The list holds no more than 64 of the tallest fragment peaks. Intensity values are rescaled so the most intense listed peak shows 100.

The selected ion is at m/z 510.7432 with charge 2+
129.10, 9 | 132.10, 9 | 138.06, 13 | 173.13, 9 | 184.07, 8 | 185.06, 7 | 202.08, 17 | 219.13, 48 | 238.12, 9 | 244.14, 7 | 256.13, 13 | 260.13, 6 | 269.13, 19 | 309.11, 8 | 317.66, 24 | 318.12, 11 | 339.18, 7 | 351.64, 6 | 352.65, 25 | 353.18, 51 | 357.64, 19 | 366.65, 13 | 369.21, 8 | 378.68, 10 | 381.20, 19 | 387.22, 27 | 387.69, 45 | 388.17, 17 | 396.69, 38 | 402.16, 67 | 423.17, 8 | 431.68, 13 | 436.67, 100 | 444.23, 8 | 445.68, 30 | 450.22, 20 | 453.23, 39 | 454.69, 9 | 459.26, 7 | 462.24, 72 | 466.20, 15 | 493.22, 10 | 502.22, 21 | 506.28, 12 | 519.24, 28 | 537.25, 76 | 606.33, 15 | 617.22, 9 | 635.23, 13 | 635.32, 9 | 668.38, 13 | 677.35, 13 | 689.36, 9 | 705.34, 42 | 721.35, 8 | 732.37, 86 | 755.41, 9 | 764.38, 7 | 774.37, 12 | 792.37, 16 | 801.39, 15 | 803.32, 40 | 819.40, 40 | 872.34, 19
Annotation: b2-H2O 184.07 | b2-NH3 185.06 | b2 202.08 | y4 506.28 | y5 635.32 | y6-CH4SO 668.38 | y6 732.37 | y7-CH4SO 755.41 | y7-H2O 801.39 | y7 819.40
Assignment: SNSPEALRM[Oxidation]
Probability: 0.99
Modifications: oxidation on M9 | Molecular formula: C40H69N13O16S | Monoisotopic mass: 1019.4706 Da | Precursor error: +1.2 ppm | Bond coverage: 4 of 8 | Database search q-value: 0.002 | Order not fixed by the main ion series: S1-N2, A6-M9

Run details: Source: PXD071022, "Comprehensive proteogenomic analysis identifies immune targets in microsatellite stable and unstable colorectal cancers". Organism: Homo sapiens. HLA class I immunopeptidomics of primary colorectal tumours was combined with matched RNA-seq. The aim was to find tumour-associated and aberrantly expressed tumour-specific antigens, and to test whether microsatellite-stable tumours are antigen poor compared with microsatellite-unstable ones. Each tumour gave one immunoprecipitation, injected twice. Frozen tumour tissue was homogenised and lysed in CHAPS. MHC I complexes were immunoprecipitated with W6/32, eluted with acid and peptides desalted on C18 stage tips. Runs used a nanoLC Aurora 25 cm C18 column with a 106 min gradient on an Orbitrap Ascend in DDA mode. Experimental condition: material: primary tumor tissue (colon); clinical group: gastrointestinal stromal tumor; extract: HLA class I peptides (W6/32 immunoprecipitation). No enzymatic digestion preceded the measurement of these peptides. Analysis was carried out on Orbitrap Ascend.